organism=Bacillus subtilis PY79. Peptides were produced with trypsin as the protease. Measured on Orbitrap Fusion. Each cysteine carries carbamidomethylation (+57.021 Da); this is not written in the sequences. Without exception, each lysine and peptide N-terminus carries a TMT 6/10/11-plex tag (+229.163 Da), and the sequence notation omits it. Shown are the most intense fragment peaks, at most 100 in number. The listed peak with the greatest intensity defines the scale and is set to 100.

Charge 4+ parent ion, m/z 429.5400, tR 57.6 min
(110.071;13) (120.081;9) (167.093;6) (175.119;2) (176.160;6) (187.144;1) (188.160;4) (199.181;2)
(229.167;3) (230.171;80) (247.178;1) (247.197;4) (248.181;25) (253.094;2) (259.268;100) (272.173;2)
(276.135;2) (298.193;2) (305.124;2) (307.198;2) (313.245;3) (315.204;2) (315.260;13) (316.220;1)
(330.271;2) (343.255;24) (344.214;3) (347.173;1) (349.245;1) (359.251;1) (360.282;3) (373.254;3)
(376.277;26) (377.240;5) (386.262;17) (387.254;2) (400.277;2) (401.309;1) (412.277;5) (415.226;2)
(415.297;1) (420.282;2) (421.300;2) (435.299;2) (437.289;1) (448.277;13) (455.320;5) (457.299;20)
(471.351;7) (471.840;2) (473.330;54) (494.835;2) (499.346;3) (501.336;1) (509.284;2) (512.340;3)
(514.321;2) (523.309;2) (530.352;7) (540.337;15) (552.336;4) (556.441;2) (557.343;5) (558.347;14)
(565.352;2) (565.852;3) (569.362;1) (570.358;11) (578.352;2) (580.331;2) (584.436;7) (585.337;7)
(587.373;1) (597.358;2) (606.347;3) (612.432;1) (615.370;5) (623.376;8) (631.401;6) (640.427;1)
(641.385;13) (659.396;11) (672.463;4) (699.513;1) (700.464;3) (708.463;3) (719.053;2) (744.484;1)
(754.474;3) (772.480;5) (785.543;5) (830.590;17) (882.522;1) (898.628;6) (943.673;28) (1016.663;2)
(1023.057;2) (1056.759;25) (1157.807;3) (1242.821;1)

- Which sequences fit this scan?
  1. INTTLLKPK, probability 99%

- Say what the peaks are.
  230.171 [whole tag] | 315.260 [a(1)] | 343.255 [b(1)] | 359.251 [y(1)-NH3] | 376.277 [y(1)] | 455.320 [y(2)-H2O] | 457.299 [b(2)] | 473.330 [y(2)] | 530.352 [a(3)] | 540.337 [b(3)-H2O] | 558.347 [b(3)] | 584.436 [LLK internal] | 631.401 [a(4)] | 641.385 [b(4)-H2O] | 659.396 [b(4)] | 744.484 [a(5)] | 754.474 [b(5)-H2O] | 772.480 [b(5)] | 830.590 [y(3)] | 943.673 [y(4)] | 1056.759 [y(5)] | 1157.807 [y(6)] | 1242.821 [b(7)]

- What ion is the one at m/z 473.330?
  The peak at m/z 473.330 belongs to y(2), i.e. the last 2 residues (PK), charge 1+.